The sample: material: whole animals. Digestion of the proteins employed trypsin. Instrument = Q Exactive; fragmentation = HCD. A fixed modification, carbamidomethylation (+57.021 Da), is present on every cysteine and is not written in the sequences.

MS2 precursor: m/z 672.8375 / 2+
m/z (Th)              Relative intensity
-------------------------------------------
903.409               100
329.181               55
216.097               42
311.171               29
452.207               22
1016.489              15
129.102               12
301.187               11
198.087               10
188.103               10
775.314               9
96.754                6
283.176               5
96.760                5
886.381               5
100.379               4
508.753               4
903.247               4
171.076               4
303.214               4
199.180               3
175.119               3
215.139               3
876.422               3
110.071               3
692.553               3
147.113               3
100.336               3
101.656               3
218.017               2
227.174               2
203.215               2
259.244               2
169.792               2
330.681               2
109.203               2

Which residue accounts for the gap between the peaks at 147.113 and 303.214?
gap=156.101; residue=arginine (R); residue mass=156.101

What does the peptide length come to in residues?
Peptide length = 11 residues.

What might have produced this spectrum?
- NTIIPNCNDRK 99%

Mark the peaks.
y1-H2O = 129.102, y1 = 147.113, a2 = 188.103, b2-H2O = 198.087, internal II-CO = 199.180, internal TI = 215.139, b2 = 216.097, internal II = 227.174, a3 = 301.187, y2 = 303.214, b3-H2O = 311.171, b3 = 329.181, y7++ = 452.207, y8++ = 508.753, y7-NH3 = 886.381, y7 = 903.409, y8 = 1016.489

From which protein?
Expressed protein (TRIADDRAFT_64322, B3SA61, Trichoplax adhaerens), residues 132 to 142.

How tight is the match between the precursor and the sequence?
By calculation the m/z is 672.8381, which means an error of -0.8 ppm.